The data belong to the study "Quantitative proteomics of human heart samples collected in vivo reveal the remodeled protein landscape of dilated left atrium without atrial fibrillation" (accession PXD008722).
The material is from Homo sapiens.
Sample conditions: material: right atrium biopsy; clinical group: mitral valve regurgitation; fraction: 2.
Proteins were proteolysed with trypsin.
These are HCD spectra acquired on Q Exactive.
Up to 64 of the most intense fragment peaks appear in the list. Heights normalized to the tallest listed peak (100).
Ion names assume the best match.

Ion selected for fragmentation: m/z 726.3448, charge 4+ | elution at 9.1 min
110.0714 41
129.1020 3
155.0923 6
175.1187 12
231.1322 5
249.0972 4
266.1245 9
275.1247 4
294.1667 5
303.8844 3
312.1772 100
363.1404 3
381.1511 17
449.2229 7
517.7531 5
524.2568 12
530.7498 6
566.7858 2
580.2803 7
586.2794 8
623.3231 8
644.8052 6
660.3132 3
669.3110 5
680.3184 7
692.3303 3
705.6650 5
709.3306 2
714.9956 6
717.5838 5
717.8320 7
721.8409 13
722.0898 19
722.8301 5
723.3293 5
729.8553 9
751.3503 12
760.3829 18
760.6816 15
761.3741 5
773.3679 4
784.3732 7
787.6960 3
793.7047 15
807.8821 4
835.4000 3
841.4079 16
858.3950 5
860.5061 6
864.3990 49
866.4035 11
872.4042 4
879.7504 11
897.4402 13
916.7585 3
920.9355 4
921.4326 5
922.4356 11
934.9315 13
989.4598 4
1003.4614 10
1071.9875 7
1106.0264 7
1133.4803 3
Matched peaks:
175.1187,y1 +R
312.1772,y2 +H
524.2568,y4 +PD
623.3231,y5 +V
760.3829,y6 +H
897.4402,y7 +H
449.2229,y7++
517.7531,y8++ +H
586.2794,y9++ +H
722.8301,y12++ +SGE
807.8821,y14++ +AV
872.4042,y15++ +E
841.4079,y21+++
879.7504,y22+++ +D
922.4356,y23+++ +Q
266.1245,b2 +HQ
381.1511,b3 +D
530.7498,b8++
580.2803,b9++ +V
644.8052,b10++ +E
680.3184,b11++ +A
729.8553,b12++ +V
773.3679,b13++ +S
866.4035,b15++ +GE
934.9315,b16++ +H
1003.4614,b17++ +H
669.3110,b17+++
1071.9875,b18++ +H
714.9956,b18+++
760.6816,b19+++ +H
793.7047,b20+++ +V
864.3990,b22+++ +PD
294.1667,y2-H2O
1106.0264,y19-H2O++
249.0972,b2-NH3
363.1404,b3-H2O
721.8409,prec-H2O++++
722.0898,prec-NH3++++
275.1247,int HH
110.0714,immonium H
723.3293,y12++ isotope
Putative IDs:
- HQDHRKEEVEAVSGEHHHHVPDHR (99%)
Modifications: none | Formula: C121H180N46O39 | Error: -0.5 ppm | Intensity explained: 84% | Cleavages seen: 17 of 23 | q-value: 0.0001